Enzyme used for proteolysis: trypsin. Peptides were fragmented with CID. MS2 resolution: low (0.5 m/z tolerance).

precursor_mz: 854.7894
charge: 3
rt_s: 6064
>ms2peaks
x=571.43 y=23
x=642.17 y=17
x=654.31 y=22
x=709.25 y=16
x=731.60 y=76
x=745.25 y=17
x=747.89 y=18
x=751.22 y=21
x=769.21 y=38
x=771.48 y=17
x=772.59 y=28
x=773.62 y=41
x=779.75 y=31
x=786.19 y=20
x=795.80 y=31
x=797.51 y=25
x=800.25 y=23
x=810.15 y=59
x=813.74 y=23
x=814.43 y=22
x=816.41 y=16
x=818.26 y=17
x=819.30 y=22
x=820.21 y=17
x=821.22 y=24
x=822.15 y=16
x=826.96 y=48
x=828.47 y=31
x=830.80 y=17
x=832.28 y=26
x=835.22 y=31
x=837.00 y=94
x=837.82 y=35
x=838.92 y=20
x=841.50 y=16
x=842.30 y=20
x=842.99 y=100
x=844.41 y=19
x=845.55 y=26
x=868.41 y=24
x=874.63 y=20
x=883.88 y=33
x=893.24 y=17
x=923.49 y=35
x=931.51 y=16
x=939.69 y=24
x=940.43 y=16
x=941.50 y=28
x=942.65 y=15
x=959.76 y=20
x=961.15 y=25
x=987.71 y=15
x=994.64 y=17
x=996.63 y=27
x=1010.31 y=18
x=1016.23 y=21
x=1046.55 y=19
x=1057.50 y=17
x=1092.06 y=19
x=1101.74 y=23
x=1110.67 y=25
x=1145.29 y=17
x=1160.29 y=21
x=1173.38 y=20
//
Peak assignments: y5 or b6 571.43 | y7 797.51 | b9 828.47 | y8 or y16^2+ 868.41 | b18^2+ 883.88 | y18^2+ 961.15 | y19^2+ or b20^2+ 996.63 | b22^2+ 1110.67 | b23^2+ 1160.29
Rank 1: TALVDAASVSSLM(+15.99)TTTEAIIVEVPK, probability 60%
Precursor neutral mass: 2561.346 Da